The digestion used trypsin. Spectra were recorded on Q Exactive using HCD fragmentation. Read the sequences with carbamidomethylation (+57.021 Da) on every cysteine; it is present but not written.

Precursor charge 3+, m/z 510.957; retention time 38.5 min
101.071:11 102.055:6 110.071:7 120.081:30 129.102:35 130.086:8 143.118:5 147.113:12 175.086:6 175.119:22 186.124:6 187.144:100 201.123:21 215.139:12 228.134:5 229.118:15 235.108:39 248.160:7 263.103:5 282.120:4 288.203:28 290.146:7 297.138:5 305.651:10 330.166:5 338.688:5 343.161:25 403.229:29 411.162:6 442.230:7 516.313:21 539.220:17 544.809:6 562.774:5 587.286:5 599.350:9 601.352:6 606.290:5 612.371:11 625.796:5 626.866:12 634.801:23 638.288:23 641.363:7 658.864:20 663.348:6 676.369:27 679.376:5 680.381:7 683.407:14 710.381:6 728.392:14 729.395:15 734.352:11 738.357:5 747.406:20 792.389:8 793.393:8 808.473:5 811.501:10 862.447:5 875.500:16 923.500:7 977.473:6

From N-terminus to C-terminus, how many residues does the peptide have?
14 amino acid residues.

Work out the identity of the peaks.
147.113: y1, 248.160: y2, 676.369: y6, 338.688: y6^2+, 747.406: y7, 875.500: y8, 544.809: y10^2+, 601.352: y11^2+, 658.864: y12^2+, 215.139: b2, 330.166: b3, 129.102: y1-H2O, 130.086: y1-NH3, 612.371: y6-CH4SO, 683.407: y7-CH4SO, 729.395: y7-H2O, 811.501: y8-CH4SO, 626.866: y12-CH4SO^2+, 187.144: a2, 343.161: int DIN, 442.230: int DINV

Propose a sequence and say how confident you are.
#1 TLDINVKAPALM[+15.9949]TK | 0.99
Likely co-fragmented peptide: SGHEQVVEM[+15.9949]LLDR (3+), giving 175.119: y1, 282.120: b3, 290.146: y2, 403.229: y3, 411.162: b4, 516.313: y4, 539.220: b5, 638.288: b6, 663.348: y5, 792.389: y6